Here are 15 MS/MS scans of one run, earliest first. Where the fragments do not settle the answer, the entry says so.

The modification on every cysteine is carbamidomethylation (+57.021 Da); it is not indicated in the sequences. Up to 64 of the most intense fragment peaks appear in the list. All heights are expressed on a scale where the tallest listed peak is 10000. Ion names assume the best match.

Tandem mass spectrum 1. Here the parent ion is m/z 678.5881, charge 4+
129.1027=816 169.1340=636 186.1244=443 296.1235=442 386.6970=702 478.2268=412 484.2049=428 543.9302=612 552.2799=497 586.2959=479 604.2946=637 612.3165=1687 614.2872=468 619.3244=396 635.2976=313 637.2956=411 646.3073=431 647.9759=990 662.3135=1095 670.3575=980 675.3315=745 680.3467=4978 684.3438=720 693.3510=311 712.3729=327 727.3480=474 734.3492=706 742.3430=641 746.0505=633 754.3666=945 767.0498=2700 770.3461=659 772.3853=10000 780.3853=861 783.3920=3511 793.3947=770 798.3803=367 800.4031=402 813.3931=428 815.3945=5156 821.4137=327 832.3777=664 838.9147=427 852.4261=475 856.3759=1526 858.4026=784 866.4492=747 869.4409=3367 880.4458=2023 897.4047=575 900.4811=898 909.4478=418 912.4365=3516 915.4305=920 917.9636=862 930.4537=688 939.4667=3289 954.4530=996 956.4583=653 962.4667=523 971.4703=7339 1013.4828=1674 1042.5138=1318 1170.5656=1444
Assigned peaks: 604.2946 = y6, 675.3315 = y7, 772.3853 = y8, 386.6970 = y8(2+), 900.4811 = y9, 586.2959 = y12(2+), 693.3510 = y14(2+), 815.3945 = y16(2+), 543.9302 = y16(3+), 971.4703 = y19(2+), 647.9759 = y19(3+), 767.0498 = y23(3+), 129.1027 = y1-H2O, 754.3666 = y8-H2O, 635.2976 = y13-NH3(2+), 684.3438 = y14-H2O(2+), 783.3920 = y16-CH4SO(2+), 939.4667 = y19-CH4SO(2+), 962.4667 = y19-H2O(2+), 296.1235 = b3-H2O, 186.1244 = internal GK, 484.2049 = internal PAAED
Putative peptide: ESPVTAGKPSQPM(+15.99)VDEAAKPAAEDAAK
Confidence: 0.90
Could also be: n/a
Error: +4.2 ppm
Share of listed intensity explained: 50%
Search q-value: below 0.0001
Measured neutral mass: 2710.323 Da

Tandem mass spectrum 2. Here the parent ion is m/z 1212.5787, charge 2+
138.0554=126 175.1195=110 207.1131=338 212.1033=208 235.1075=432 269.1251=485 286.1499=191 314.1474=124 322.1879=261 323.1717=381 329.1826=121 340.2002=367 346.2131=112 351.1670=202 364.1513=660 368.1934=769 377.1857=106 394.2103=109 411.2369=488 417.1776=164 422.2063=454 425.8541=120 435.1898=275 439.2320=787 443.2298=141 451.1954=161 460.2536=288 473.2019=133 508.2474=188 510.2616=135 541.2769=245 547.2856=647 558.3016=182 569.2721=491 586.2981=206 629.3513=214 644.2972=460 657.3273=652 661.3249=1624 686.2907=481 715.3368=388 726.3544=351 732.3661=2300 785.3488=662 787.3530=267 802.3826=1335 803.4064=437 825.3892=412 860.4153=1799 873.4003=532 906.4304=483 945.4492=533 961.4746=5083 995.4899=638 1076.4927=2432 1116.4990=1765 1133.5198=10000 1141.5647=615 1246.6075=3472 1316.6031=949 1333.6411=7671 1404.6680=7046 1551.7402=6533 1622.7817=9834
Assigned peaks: 346.2131 = y3, 460.2536 = y4, 547.2856 = y5, 661.3249 = y6, 732.3661 = y7, 803.4064 = y8, 860.4153 = y9, 961.4746 = y10, 1076.4927 = y11, 1133.5198 = y12, 1246.6075 = y13, 1333.6411 = y14, 1404.6680 = y15, 1551.7402 = y16, 1622.7817 = y17, 995.4899 = y21(2+), 235.1075 = b2, 364.1513 = b3, 435.1898 = b4, 802.3826 = b8, 873.4003 = b9, 329.1826 = y3-NH3, 443.2298 = y4-NH3, 644.2972 = y6-NH3, 715.3368 = y7-NH3, 1116.4990 = y12-NH3, 1316.6031 = y14-NH3, 417.1776 = b4-H2O, 686.2907 = b7-NH3, 785.3488 = b8-NH3, 207.1131 = a2, 212.1033 = internal PN, 269.1251 = internal PNG, 314.1474 = internal NQA, 368.1934 = internal PNGV, 377.1857 = internal AFAS, 439.2320 = internal PNGVA, 586.2981 = internal PNGVAF
Putative peptide: SFEAPNGVAFASIGDTGAANSNQAK
Confidence: 0.99
Could also be: n/a
Error: +3.1 ppm
Share of listed intensity explained: 90%
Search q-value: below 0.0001
Measured neutral mass: 2423.143 Da

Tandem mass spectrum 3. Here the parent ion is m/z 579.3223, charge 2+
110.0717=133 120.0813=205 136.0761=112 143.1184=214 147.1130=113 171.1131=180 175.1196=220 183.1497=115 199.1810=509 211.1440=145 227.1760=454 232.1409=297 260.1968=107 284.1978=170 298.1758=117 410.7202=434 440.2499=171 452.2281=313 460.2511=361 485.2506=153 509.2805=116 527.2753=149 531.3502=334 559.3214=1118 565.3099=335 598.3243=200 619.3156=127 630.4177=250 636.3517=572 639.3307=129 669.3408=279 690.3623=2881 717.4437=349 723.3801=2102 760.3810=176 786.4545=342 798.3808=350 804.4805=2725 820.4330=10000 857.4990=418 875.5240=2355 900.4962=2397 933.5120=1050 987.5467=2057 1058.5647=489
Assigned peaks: 175.1196 = y1, 232.1409 = y2, 460.2511 = y4, 559.3214 = y5, 690.3623 = y6, 900.4962 = y8, 1058.5647 = y10, 171.1131 = b2, 143.1184 = a2, 298.1758 = internal SPL
Putative peptide: VASPLMVLDGR
Confidence: 0.99
Could also be: n/a
Error: +2.3 ppm
Share of listed intensity explained: 23%
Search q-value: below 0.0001
Measured neutral mass: 1156.630 Da

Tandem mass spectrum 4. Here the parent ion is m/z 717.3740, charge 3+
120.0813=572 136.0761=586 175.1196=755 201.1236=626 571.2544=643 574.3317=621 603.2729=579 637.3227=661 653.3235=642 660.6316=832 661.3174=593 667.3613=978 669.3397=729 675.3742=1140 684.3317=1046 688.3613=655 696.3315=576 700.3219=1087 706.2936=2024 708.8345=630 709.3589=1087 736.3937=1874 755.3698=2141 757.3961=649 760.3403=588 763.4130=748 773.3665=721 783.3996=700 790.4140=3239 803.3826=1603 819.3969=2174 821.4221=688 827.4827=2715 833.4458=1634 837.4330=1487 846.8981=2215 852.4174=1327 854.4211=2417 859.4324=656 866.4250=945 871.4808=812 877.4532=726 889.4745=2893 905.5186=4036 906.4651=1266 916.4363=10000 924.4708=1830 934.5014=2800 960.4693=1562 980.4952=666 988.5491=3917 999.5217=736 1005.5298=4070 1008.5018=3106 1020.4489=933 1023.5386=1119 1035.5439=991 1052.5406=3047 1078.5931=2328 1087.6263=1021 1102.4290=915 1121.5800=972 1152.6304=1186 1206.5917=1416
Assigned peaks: 175.1196 = y1, 706.2936 = y6, 819.3969 = y7, 916.4363 = y8, 783.3996 = b8, 854.4211 = b9, 1008.5018 = b11, 1121.5800 = b12
Putative peptide: VPLGEESAAPGLLPLSEGEER
Confidence: 0.90
Could also be: n/a
Error: +4.6 ppm
Share of listed intensity explained: 23%
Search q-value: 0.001
Measured neutral mass: 2149.100 Da

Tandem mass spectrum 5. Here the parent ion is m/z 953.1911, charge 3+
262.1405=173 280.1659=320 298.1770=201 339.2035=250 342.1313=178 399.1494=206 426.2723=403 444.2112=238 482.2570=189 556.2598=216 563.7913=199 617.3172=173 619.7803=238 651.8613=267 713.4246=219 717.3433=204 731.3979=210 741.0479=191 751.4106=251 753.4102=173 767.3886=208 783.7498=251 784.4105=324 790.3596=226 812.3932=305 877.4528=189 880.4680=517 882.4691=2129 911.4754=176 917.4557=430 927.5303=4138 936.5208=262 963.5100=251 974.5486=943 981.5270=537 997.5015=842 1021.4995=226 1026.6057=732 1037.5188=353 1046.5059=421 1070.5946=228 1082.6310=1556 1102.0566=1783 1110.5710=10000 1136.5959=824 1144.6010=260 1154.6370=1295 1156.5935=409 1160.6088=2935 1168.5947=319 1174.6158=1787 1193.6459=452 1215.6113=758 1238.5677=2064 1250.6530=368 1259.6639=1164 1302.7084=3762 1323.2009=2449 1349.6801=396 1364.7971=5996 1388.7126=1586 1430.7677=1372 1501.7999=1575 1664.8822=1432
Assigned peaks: 262.1405 = y2, 713.4246 = y6, 1082.6310 = y10, 1302.7084 = y12, 651.8613 = y12(2+), 1430.7677 = y13, 1501.7999 = y14, 751.4106 = y14(2+), 1664.8822 = y15, 1110.5710 = y20(2+), 1174.6158 = y21(2+), 1323.2009 = y24(2+), 882.4691 = y24(3+), 1102.0566 = y20-NH3(2+), 280.1659 = internal PSI-H2O, 298.1770 = internal PSI, 339.2035 = internal PQL, 342.1313 = internal PED, 426.2723 = internal PSIK, 556.2598 = internal PEDLT
Putative peptide: IVPSIKPEDLTYAQGYGGVRPQLIDK
Confidence: 0.90
Could also be: n/a
Error: +4.5 ppm
Share of listed intensity explained: 48%
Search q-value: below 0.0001
Measured neutral mass: 2856.551 Da

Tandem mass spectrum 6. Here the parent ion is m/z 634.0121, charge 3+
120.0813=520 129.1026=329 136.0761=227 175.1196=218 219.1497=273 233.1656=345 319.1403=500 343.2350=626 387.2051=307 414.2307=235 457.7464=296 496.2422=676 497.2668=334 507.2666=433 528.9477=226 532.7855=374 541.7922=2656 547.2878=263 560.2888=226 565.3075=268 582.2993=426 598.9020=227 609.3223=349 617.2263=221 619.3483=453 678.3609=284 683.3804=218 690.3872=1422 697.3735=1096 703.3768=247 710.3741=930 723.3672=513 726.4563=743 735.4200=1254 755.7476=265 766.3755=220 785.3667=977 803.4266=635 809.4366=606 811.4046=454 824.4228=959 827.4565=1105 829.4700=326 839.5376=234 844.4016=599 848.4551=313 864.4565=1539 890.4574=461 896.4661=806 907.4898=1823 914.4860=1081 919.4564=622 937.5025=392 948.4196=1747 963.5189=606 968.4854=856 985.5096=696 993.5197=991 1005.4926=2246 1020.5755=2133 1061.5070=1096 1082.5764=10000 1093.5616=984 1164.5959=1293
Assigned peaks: 175.1196 = y1, 690.3872 = y6, 827.4565 = y7, 414.2307 = y7(2+), 914.4860 = y8, 457.7464 = y8(2+), 1082.5764 = y10, 541.7922 = y10(2+), 678.3609 = y13(2+), 319.1403 = b3, 809.4366 = y7-H2O, 896.4661 = y8-H2O, 532.7855 = y10-H2O(2+), 120.0813 = imm(F)
Putative peptide: GNFLLSSVPASHASFLPR
Confidence: 0.99
Could also be: n/a
Error: +7.5 ppm
Share of listed intensity explained: 37%
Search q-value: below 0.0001
Measured neutral mass: 1899.014 Da

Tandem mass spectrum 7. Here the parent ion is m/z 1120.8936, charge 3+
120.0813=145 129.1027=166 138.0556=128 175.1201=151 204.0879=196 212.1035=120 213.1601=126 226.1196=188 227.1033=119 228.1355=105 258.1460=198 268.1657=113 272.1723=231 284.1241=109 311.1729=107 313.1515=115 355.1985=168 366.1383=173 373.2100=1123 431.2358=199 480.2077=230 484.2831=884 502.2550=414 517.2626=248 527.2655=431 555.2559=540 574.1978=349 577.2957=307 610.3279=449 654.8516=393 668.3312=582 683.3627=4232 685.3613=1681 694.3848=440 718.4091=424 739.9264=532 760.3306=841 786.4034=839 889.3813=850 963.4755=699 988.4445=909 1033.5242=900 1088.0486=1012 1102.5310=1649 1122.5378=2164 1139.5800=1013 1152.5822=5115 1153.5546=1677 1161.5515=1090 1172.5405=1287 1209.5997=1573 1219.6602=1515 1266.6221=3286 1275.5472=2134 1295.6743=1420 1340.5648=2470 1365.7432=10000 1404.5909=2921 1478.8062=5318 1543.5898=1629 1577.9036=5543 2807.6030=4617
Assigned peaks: 373.2100 = y3, 502.2550 = y4, 760.3306 = y6, 889.3813 = y7, 988.4445 = y8, 213.1601 = b2, 654.8516 = b13(2+), 1365.7432 = b14, 683.3627 = b14(2+), 1478.8062 = b15, 739.9264 = b15(2+), 1577.9036 = b16, 129.1027 = y1-H2O, 258.1460 = y2-H2O, 355.1985 = y3-H2O, 1275.5472 = y11-CH4SO, 1404.5909 = y12-CH4SO, 1219.6602 = b12-H2O, 610.3279 = b12-H2O(2+), 227.1033 = internal EP, 228.1355 = internal VAG
Putative peptide: VIISAIEHSTSVAGLVLTTEGM(+15.99)M(+15.99)VEEEEPEK
Confidence: 0.90
Could also be: n/a
Error: +6.7 ppm
Share of listed intensity explained: 48%
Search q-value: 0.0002
Measured neutral mass: 3359.659 Da

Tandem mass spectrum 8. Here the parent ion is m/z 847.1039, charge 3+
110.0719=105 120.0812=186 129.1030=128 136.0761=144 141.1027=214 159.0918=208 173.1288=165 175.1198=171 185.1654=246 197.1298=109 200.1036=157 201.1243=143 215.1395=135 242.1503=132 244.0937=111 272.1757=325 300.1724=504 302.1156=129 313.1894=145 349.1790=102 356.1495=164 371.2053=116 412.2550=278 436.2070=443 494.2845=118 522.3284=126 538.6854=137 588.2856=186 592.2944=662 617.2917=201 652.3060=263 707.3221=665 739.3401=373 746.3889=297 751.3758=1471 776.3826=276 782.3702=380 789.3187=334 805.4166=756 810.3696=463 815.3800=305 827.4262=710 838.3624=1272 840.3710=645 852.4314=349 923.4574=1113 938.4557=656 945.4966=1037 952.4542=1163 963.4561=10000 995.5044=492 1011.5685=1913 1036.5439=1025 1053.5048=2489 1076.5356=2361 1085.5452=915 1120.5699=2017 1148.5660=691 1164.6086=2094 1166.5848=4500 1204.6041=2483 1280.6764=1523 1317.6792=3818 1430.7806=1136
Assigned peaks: 175.1198 = y1, 751.3758 = y6, 963.4561 = y8, 1076.5356 = y9, 1204.6041 = y10, 1317.6792 = y11, 1430.7806 = y12, 1120.5699 = y21(2+), 300.1724 = b2, 371.2053 = b3, 272.1757 = a2, 242.1503 = internal LQ, 110.0719 = imm(H), 120.0812 = imm(F), 159.0918 = imm(W)
Putative peptide: LWASSEGAIGHLLQIPDEQTFAR
Confidence: 0.90
Could also be: n/a
Error: +1.3 ppm
Share of listed intensity explained: 45%
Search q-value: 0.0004
Measured neutral mass: 2538.290 Da

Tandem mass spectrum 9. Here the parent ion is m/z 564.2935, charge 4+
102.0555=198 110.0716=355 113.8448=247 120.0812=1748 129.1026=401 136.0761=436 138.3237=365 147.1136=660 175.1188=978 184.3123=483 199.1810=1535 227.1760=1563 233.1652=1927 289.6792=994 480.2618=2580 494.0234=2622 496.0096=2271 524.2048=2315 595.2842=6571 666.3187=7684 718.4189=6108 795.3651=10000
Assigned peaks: 175.1188 = y1, 480.2618 = y4, 595.2842 = y5, 666.3187 = y6, 795.3651 = y7, 227.1760 = b2, 199.1810 = a2, 102.0555 = imm(E), 110.0716 = imm(H), 120.0812 = imm(F)
Putative peptide: LLLAGEAAHAAAEAVAEADSFAR
Confidence: 0.90
Could also be: n/a
Error: +2.6 ppm
Share of listed intensity explained: 64%
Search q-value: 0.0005
Measured neutral mass: 2253.145 Da

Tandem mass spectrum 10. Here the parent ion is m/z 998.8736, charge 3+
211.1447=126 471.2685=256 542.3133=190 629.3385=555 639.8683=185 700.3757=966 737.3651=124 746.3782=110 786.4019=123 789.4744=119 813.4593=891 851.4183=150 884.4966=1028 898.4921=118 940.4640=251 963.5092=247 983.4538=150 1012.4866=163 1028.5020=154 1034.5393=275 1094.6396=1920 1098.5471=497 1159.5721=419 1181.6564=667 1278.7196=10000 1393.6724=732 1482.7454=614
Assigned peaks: 471.2685 = y4, 542.3133 = y5, 629.3385 = y6, 700.3757 = y7, 813.4593 = y8, 884.4966 = y9, 1094.6396 = y11, 1181.6564 = y12, 1278.7196 = y13, 639.8683 = y13(2+), 1012.4866 = b9, 1159.5721 = b10, 1393.6724 = b12, 211.1447 = internal PL
Putative peptide: LKEEPTQDAFSFPLLPSPLALASAPAQR
Confidence: 0.90
Could also be: n/a
Error: +4.3 ppm
Share of listed intensity explained: 86%
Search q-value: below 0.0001
Measured neutral mass: 2993.599 Da

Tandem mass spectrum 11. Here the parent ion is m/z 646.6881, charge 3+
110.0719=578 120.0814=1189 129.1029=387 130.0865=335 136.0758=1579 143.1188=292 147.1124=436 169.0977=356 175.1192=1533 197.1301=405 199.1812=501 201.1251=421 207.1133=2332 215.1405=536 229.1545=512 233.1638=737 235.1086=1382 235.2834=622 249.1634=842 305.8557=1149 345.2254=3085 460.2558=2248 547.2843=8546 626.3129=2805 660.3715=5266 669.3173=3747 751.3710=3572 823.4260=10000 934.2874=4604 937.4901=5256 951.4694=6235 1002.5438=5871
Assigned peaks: 175.1192 = y1, 345.2254 = y3, 460.2558 = y4, 547.2843 = y5, 660.3715 = y6, 823.4260 = y7, 235.1086 = b2, 1002.5438 = b9, 207.1133 = a2, 201.1251 = internal LS, 110.0719 = imm(H), 120.0814 = imm(F), 136.0758 = imm(Y)
Putative peptide: SFLLFSHGLLYLSDLGR
Confidence: 0.99
Could also be: n/a
Error: +0.7 ppm
Share of listed intensity explained: 57%
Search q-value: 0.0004
Measured neutral mass: 1937.042 Da

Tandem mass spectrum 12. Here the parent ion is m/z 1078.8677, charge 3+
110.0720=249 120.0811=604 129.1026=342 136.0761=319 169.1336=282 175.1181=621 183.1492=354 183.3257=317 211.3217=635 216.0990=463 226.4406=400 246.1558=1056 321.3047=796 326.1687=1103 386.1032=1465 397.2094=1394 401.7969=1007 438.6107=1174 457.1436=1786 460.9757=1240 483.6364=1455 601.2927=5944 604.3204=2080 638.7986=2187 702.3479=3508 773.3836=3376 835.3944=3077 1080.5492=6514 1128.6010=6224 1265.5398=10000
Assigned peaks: 175.1181 = y1, 246.1558 = y2, 601.2927 = y5, 702.3479 = y6, 773.3836 = y7, 1265.5398 = y11, 835.3944 = b9, 216.0990 = internal SQ, 326.1687 = internal PLD, 397.2094 = internal PLDA, 120.0811 = imm(F)
Putative peptide: GATSVFSQGLLLLSQPLDAAEESM(+15.99)ATPEEAR
Confidence: 0.60
Could also be: something else - 0.40
Measured neutral mass: 3233.581 Da

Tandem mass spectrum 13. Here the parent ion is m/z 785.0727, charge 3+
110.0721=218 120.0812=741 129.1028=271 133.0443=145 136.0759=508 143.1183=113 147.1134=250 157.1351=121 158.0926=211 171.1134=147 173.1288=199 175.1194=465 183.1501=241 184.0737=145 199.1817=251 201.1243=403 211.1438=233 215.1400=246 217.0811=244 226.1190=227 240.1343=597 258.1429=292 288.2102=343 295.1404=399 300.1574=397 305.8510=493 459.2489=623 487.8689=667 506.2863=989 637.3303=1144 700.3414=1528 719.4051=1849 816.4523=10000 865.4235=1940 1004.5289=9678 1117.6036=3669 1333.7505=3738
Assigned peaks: 175.1194 = y1, 459.2489 = y3, 719.4051 = y5, 816.4523 = y6, 1004.5289 = y8, 1117.6036 = y9, 201.1243 = b2, 258.1429 = b3, 158.0926 = y1-NH3, 240.1343 = b3-H2O, 173.1288 = a2, 143.1183 = internal GL-CO, 171.1134 = internal GL, 217.0811 = internal SE, 110.0721 = imm(H), 120.0812 = imm(F), 133.0443 = imm(C(cam))
Putative peptide: LSGLCSLFAASEISTPFLHFR
Confidence: 0.90
Could also be: n/a
Error: +1.1 ppm
Share of listed intensity explained: 68%
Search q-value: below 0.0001
Measured neutral mass: 2352.196 Da

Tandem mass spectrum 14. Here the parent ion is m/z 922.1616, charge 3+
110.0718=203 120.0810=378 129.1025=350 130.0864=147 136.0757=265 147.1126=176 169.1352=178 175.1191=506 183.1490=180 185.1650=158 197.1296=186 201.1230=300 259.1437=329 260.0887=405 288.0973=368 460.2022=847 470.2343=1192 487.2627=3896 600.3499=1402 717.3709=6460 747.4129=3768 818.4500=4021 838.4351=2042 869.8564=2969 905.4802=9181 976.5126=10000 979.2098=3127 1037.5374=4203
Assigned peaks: 175.1191 = y1, 487.2627 = y4, 600.3499 = y5, 747.4129 = y6, 818.4500 = y7, 905.4802 = y8, 976.5126 = y9, 260.0887 = b3, 460.2022 = b5, 1037.5374 = b11, 717.3709 = b15(2+), 838.4351 = b17(2+), 470.2343 = y4-NH3, 169.1352 = internal PV-CO, 197.1296 = internal PV, 201.1230 = internal LS, 120.0810 = imm(F)
Putative peptide: DSGLSGGRPPLPVEALELASAFLPQSR
Confidence: 0.90
Could also be: n/a
Error: +2.7 ppm
Share of listed intensity explained: 86%
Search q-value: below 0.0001
Measured neutral mass: 2763.463 Da

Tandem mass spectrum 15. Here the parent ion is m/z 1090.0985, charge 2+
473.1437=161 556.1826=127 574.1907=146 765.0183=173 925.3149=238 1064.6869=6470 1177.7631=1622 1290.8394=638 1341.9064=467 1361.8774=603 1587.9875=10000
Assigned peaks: 1064.6869 = y10, 1177.7631 = y11, 1290.8394 = y12, 1361.8774 = y13, 1587.9875 = y15, 473.1437 = b4-H2O, 574.1907 = b5-H2O
Putative peptide: DCNTTPEALLPPLLVLISGR
Confidence: 0.90
Could also be: n/a
Error: +4.9 ppm
Share of listed intensity explained: 95%
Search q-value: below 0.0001
Measured neutral mass: 2178.182 Da

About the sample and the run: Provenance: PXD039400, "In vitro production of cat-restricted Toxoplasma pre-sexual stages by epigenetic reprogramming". Species listed for the study: Homo sapiens and Toxoplasma gondii RH. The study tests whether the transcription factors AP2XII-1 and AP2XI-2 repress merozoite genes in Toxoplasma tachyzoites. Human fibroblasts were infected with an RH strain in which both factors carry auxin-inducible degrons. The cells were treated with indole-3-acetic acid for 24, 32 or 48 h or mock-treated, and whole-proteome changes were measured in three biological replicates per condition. Conditions of this sample: strain: RH AP2XII-1 mAID / AP2XI-2 mAID; material: infected human foreskin fibroblast cells; genotype: AP2XII-1 and AP2XI-2 conditional double knockdown (auxin-inducible degron); treatment: indole-3-acetic acid (AP2 depletion); time: 48 h; medium: DMEM with 10% fetal bovine serum. Digest: trypsin. Tandem mass spectra were obtained on Q Exactive HF.